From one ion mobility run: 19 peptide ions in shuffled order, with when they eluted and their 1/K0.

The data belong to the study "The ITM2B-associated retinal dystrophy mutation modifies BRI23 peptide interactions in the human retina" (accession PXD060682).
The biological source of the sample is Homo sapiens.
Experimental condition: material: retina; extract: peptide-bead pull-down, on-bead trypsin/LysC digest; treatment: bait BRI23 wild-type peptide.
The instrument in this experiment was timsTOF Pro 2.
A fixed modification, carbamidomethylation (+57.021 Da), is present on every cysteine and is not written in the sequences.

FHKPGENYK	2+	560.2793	6.0	0.872
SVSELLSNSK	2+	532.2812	18.3	0.856
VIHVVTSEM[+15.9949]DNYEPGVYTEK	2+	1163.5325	27.0	1.234
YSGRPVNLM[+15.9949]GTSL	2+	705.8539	30.4	0.987
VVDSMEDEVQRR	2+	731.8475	12.2	1.032
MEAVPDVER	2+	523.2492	15.9	0.850
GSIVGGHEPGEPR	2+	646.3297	19.0	0.939
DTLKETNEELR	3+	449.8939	10.9	0.793
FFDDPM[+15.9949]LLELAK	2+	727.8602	39.1	1.001
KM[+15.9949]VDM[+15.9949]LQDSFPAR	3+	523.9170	28.9	0.825
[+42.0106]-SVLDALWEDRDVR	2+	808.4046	41.9	1.102
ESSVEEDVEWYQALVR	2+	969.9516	41.6	1.169
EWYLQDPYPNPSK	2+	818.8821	31.6	1.100
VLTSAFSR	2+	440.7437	16.6	0.795
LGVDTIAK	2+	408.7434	15.6	0.767
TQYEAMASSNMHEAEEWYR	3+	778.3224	28.8	0.926
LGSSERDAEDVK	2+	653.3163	6.8	0.966
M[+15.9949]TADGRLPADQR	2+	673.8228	9.8	0.962
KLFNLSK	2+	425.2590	16.2	0.770